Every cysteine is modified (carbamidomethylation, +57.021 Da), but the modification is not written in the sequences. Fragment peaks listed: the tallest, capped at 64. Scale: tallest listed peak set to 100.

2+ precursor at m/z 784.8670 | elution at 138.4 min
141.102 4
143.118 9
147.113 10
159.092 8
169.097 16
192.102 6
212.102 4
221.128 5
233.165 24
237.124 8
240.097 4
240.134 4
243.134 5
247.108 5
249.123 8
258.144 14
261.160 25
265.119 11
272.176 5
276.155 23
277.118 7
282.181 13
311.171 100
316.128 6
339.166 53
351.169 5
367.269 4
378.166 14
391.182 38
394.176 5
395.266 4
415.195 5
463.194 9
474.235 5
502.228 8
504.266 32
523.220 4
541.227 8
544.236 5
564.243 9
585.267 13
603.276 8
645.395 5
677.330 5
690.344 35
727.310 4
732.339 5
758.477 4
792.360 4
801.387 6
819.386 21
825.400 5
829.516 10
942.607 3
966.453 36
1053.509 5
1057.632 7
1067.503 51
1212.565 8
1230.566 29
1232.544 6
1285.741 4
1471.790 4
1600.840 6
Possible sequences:
* [Gln->pyro-Glu]-QGAVYTFEWIDEK [confident, 99%]
Modifications: cyclisation to pyroglutamate on the N-terminus
Calculated monoisotopic mass: 1567.7195 Da
Error: -0.0 ppm
Intensity explained: 74%
Backbone bonds with an ion: 10 of 12
Organism: Bdellovibrio bacteriovorus
Measured neutral mass: 1567.719 Da
Interpreted peaks: 147.113 [y_1], 159.092 [W immonium], 212.102 [a_3], 221.128 [internal TF-CO], 237.124 [internal YT-CO], 240.097 [b_3], 247.108 [internal YT-H2O], 249.123 [internal TF], 258.144 [y_2-H2O], 265.119 [internal YT], 276.155 [y_2], 277.118 [internal FE], 311.171 [a_4], 316.128 [internal EW], 339.166 [b_4], 378.166 [internal TFE], 391.182 [y_3], 415.195 [internal WID], 463.194 [internal FEW], 474.235 [a_5], 502.228 [b_5], 504.266 [y_4], 541.227 [internal YTFE], 544.236 [internal EWID], 564.243 [internal TFEW], 585.267 [b_6-H2O], 603.276 [b_6], 690.344 [y_5], 732.339 [b_7-H2O], 819.386 [y_6], 966.453 [y_7], 1067.503 [y_8], 1212.565 [y_9-H2O], 1230.566 [y_9]

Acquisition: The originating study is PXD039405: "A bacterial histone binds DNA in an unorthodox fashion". Recorded for this sample: organism: Bdellovibrio bacteriovorus; material: cells; extract: whole cell extract; method: Q Exactive, HCD, 120 min gradient. The digestion used trypsin. Fragmentation type: HCD.